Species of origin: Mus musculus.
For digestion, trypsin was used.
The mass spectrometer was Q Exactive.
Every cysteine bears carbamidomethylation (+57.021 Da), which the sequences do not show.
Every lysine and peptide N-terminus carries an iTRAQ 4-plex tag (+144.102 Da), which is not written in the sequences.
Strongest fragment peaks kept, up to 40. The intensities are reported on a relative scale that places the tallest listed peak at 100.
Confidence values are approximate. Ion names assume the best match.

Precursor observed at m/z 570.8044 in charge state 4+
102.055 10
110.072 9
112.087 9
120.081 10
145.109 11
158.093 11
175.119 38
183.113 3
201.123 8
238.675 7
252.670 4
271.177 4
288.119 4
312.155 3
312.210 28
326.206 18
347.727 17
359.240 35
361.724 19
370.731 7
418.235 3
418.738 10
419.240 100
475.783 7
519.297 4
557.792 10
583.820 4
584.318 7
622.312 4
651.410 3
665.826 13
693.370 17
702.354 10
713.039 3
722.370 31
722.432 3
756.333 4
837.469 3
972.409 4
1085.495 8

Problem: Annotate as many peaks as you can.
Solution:
y1	175.119
y3	359.240
y6	702.354
y10²⁺	557.792
y11²⁺	622.312
y12²⁺	665.826
y13²⁺	722.370
b2²⁺	252.670
b3	651.410
b3²⁺	326.206
b4²⁺	361.724
b5	837.469
b5²⁺	419.240
b6²⁺	475.783
b7²⁺	519.297
b8²⁺	583.820
y1-NH3	158.093
y2-NH3	271.177
LS-H2O internal	183.113
LS internal	201.123
SEA internal	288.119
imm E	102.055
imm R-NH3	112.087
imm F	120.081
tag ion	145.109

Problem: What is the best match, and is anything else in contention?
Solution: SKFADLSEAANRNNDALR - 99%

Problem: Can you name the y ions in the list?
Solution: y1, y3, y6, y10, y11, y12 and y13.

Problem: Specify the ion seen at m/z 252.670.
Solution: The m/z 252.670 peak is b2²⁺, meaning the first 2 residues (SK), charge 2+.